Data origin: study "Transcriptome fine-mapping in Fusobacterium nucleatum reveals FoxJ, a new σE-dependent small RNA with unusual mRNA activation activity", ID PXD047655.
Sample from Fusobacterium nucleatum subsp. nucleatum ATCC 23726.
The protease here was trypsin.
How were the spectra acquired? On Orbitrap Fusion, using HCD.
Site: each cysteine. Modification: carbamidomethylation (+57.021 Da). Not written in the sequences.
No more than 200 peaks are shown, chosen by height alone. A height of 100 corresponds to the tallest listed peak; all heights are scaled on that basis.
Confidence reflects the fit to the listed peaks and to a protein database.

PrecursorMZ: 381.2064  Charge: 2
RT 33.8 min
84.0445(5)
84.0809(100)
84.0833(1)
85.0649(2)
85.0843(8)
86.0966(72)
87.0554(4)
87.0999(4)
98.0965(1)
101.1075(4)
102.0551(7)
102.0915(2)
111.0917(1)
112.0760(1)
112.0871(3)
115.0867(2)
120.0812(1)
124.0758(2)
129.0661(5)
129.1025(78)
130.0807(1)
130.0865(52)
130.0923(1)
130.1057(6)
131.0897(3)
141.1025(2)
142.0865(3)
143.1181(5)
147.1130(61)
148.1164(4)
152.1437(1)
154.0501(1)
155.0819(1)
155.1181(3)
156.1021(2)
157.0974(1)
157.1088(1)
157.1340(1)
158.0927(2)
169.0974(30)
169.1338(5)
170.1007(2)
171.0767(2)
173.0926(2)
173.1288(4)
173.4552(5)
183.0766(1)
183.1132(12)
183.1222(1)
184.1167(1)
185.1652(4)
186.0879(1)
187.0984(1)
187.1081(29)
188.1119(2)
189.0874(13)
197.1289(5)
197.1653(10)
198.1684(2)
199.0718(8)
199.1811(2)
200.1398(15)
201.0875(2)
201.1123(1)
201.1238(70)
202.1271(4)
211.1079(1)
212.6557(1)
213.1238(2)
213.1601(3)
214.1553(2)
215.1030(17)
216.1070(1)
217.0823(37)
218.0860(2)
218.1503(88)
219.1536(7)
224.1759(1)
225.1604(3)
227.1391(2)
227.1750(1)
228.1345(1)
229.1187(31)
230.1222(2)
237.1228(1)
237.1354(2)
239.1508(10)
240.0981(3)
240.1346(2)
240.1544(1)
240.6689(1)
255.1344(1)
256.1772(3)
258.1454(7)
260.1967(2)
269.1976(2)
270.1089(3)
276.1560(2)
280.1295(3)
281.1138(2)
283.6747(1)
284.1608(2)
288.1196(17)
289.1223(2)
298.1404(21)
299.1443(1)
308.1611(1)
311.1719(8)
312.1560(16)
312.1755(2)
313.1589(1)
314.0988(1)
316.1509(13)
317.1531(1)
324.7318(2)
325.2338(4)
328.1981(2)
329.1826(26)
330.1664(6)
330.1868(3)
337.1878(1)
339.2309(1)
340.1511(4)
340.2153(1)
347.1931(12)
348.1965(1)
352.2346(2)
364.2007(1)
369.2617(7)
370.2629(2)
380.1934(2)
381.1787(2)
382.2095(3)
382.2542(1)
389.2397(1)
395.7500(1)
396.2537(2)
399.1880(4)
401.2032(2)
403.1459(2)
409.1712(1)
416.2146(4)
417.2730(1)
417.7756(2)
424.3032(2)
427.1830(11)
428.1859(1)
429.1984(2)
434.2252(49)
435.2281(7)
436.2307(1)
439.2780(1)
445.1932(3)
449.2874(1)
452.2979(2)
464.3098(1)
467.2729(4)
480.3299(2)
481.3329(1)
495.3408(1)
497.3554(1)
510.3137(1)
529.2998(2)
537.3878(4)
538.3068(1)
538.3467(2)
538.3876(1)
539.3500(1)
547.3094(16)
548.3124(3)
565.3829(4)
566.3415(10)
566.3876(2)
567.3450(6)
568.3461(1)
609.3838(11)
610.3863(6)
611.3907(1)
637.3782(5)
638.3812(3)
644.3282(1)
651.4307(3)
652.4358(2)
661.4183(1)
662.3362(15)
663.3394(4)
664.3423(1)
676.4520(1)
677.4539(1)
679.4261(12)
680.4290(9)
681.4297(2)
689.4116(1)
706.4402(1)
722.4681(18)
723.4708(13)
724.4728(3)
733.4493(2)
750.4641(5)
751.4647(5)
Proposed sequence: VDISEAK, 99%
PTMs: none; Calculated monoisotopic mass: 760.3967 Da; Error: +2.1 ppm; Backbone bonds with an ion: 6 of 6; Taxon: Fusobacterium nucleatum; Observed mass: 760.398 Da
Labelled peaks:
imm E-H2O	84.0445
imm K-NH3	84.0809
imm K-NH3 M+1	85.0843
imm L/I	86.0966
imm L/I M+1	87.0999
imm K	101.1075
imm E	102.0551
y1-H2O+	129.1025
y1-NH3+	130.0865
y1-NH3+ M+1	131.0897
y1+	147.1130
y1+ M+1	148.1164
internal EA-CO	173.0926
internal EA-H2O	183.0766
a2+	187.1081
a2+ M+1	188.1119
internal SE-CO	189.0874
internal SE-H2O	199.0718
y2-H2O+	200.1398
internal EA	201.0875
y2-NH3+	201.1238
y2-NH3+ M+1	202.1271
b2+	215.1030
b2+ M+1	216.1070
internal SE	217.0823
internal SE M+1	218.0860
y2+	218.1503
y2+ M+1	219.1536
internal DI	229.1187
internal DI M+1	230.1222
internal SEA-H2O	270.1089
internal SEA	288.1196
internal SEA M+1	289.1223
internal DIS-H2O	298.1404
internal DIS-H2O M+1	299.1443
internal DIS	316.1509
internal DIS M+1	317.1531
y3-H2O+	329.1826
y3-NH3+	330.1664
y3-H2O+ M+1	330.1868
y3+	347.1931
y3+ M+1	348.1965
internal ISEA	401.2032
y4-H2O+	416.2146
y4+	434.2252
y4+ M+1	435.2281
y4+ M+2	436.2307
internal DISE	445.1932
y5-H2O+	529.2998
y5+	547.3094
y5+ M+1	548.3124
y6-H2O+	644.3282
y6+	662.3362
y6+ M+1	663.3394
y6+ M+2	664.3423